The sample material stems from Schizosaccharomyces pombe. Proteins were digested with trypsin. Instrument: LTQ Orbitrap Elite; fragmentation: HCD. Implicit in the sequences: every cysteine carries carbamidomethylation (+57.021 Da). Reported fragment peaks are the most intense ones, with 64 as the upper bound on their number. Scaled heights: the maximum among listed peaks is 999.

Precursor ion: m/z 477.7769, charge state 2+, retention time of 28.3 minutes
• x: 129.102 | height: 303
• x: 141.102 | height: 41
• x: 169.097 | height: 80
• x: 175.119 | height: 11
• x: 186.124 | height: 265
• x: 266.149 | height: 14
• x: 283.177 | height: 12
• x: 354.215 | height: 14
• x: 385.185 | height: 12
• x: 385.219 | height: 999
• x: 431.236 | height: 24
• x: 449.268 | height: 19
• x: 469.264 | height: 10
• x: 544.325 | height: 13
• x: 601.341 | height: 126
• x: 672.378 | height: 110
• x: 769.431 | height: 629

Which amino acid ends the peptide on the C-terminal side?
The residue is arginine (R).

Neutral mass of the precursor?
From (m/z − 1.00728) × 2 we get 953.539 Da.

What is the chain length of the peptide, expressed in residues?
A total of 10 residues.

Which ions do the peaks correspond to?
169.097 -> b2-NH3 | 175.119 -> y1 | 186.124 -> b2 | 266.149 -> b3-NH3 | 283.177 -> b3 | 354.215 -> b4 | 385.219 -> y8 2+ | 431.236 -> y4 | 449.268 -> y9 2+ | 469.264 -> precursor-NH3 2+ | 544.325 -> y5 | 601.341 -> y6 | 672.378 -> y7 | 769.431 -> y8

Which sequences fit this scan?
GKPAGLNAAR
Confidence: near certain, 99%